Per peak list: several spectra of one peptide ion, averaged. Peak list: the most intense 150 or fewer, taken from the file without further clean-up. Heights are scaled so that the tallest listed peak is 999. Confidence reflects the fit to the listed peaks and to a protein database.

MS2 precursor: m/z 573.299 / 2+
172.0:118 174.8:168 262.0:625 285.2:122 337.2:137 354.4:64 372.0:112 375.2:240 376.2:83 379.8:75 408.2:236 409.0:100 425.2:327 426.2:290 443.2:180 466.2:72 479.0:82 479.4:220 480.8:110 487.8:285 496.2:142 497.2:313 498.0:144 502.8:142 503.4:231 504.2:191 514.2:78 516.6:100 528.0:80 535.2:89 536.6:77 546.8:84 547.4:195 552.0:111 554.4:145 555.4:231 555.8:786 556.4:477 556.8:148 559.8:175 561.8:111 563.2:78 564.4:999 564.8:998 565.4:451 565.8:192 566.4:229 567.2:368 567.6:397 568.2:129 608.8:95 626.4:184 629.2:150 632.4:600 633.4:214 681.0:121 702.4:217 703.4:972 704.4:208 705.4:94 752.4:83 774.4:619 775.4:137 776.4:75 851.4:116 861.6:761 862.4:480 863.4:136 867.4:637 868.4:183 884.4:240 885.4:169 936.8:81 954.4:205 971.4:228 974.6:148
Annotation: 172.0 b2, 262.0 y2, 285.2 b3, 354.4 b4-H2O, 372.0 b4, 375.2 y3, 376.2 y3 M+1, 425.2 b5-H2O, 443.2 b5, 487.8 y9++, 496.2 b6-H2O, 503.4 y4, 514.2 b6, 564.4 parent-H2O++, 632.4 y5, 633.4 y5 M+1, 703.4 y6, 704.4 y6 M+1, 774.4 y7, 775.4 y7 M+1, 861.6 y8, 862.4 y8 M+1, 884.4 b9, 885.4 b9 M+1, 954.4 b10-NH3, 971.4 b10, 974.6 y9
Ranked matches: {"GNLSAAEQLSR": 0.99}
Elemental formula: C46H80N16O18
Calculated mass: 1144.5836 Da
Intensity explained: 46%
Bonds covered: 9 of 10
Order not fixed by the main ion series: G1-N2

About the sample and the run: The sample was taken from Danio rerio. MS2 fragmentation method: CID. Fragment tolerance: 0.5 m/z.